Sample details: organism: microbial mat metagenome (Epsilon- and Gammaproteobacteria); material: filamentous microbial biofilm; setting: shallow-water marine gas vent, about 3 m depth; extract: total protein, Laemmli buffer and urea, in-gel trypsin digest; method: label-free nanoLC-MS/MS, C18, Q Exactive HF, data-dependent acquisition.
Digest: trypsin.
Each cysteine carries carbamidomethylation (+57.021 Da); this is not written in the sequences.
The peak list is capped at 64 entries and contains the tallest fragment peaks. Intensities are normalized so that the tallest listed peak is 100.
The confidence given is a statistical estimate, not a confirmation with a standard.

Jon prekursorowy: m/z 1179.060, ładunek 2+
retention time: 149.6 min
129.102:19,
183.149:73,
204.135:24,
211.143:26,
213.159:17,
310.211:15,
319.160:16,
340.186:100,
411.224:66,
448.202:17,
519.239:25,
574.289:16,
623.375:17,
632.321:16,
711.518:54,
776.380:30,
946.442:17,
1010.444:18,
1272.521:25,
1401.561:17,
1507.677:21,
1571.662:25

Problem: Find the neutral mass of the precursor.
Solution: 2356.105 Da; that is (m/z − 1.00728) times 2.

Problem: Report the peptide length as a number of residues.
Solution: 22 residues long.

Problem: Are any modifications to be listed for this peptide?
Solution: Yes, it has oxidation on M14.

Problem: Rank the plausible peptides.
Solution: VLPIEAYGIEMMSM(ox)GSLAEDGK (90%); else VLPIEAYGIEMM(ox)SMGSLAEDGK (5%)

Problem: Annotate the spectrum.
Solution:
204.135,y2
319.160,y3
448.202,y4
519.239,y5
632.321,y6
776.380,y8
1010.444,y10
1272.521,y12
1401.561,y13
1571.662,y15
213.159,b2
310.211,b3
623.375,b6
129.102,y1-H2O
946.442,y10-CH4SO
1507.677,y15-CH4SO
183.149,internal-LP-CO
211.143,internal-LP
340.186,internal-PIE
411.224,internal-PIEA
574.289,internal-PIEAY

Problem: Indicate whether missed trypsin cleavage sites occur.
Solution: It has none.

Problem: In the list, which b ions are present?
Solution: b2, b3 and b6.